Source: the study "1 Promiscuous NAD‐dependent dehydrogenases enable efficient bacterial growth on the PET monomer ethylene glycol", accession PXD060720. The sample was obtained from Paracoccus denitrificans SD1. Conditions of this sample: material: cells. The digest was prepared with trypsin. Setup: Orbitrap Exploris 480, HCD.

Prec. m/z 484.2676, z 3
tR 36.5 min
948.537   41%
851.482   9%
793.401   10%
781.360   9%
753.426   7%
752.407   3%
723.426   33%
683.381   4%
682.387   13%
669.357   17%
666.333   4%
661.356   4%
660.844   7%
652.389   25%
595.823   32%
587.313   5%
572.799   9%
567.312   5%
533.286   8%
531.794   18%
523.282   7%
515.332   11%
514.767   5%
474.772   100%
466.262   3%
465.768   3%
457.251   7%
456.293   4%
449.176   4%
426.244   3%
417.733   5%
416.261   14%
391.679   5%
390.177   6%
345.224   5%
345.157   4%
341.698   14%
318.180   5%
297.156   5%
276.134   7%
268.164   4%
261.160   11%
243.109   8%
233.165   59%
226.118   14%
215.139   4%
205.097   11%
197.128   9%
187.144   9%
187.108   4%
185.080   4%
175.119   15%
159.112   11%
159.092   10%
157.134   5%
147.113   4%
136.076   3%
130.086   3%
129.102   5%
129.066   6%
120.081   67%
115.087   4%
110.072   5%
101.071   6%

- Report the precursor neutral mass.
  1449.781 Da, found by subtracting 1.00728 from the m/z and multiplying the difference by 3.

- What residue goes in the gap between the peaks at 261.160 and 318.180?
  The spacing of 57.020 matches glycine (G), whose residue mass is 57.021.

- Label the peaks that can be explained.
  175.12 -> y1, 345.22 -> y3, 416.26 -> y4, 515.33 -> y5, 652.39 -> y6, 723.43 -> y7, 851.48 -> y8, 426.24 -> y8(2+), 948.54 -> y9, 474.77 -> y9(2+), 531.79 -> y10(2+), 567.31 -> y11(2+), 595.82 -> y12(2+), 669.36 -> y13(2+), 261.16 -> b2, 318.18 -> b3, 417.73 -> y8-NH3(2+), 466.26 -> y9-NH3(2+), 523.28 -> y10-NH3(2+), 587.31 -> y12-NH3(2+), 660.84 -> y13-NH3(2+), 233.17 -> a2, 129.07 -> internal GA, 205.10 -> internal FG, 226.12 -> internal PQ, 243.11 -> internal GAN, 276.13 -> internal FGA, 297.16 -> internal PQA, 390.18 -> internal FGAN, 533.29 -> internal PQAHV, 101.07 -> imm(Q), 110.07 -> imm(H), 120.08 -> imm(F)

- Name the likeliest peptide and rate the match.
  1. IFGANPQAHVAAVR 99%